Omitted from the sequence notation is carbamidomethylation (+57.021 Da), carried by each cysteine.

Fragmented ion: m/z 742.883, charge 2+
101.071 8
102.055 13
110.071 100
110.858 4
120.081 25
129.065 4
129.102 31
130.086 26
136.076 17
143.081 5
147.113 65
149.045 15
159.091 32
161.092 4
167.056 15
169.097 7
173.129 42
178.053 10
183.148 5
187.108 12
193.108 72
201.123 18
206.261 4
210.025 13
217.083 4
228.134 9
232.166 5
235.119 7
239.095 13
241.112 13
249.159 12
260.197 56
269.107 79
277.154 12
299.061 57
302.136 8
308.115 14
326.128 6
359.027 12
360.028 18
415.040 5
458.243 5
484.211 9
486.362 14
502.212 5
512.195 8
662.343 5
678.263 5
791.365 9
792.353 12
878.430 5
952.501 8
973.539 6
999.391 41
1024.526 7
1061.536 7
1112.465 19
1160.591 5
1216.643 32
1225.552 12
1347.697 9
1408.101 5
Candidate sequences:
#1 HMGWTEAADLIIK (almost certain, 99%)
Formula: C67H105N17O19S; Monoisotopic mass: 1483.7493 Da; Share of listed intensity explained: 53%; Cleavages seen: 8 of 12; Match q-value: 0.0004; Stretches of unproven order: T5-D9
Peak labels: immonium E at 102.055, immonium H at 110.071, y1-H2O at 129.102, y1-NH3 at 130.086, int(AA) at 143.081, y1 at 147.113, immonium W at 159.091, a2 at 241.112, y2 at 260.197, b2 at 269.107, b3-H2O at 308.115, b3 at 326.128, a4 at 484.211, y4 at 486.362, b4 at 512.195, y9 at 973.539, b9 at 999.391, b10 at 1112.465, y11 at 1216.643, b11 at 1225.552, y12 at 1347.697

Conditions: Protein digestion was performed with trypsin. Spectra were acquired on Orbitrap Fusion. Where isotope peaks gave a fragment's charge, it was converted to its singly charged m/z.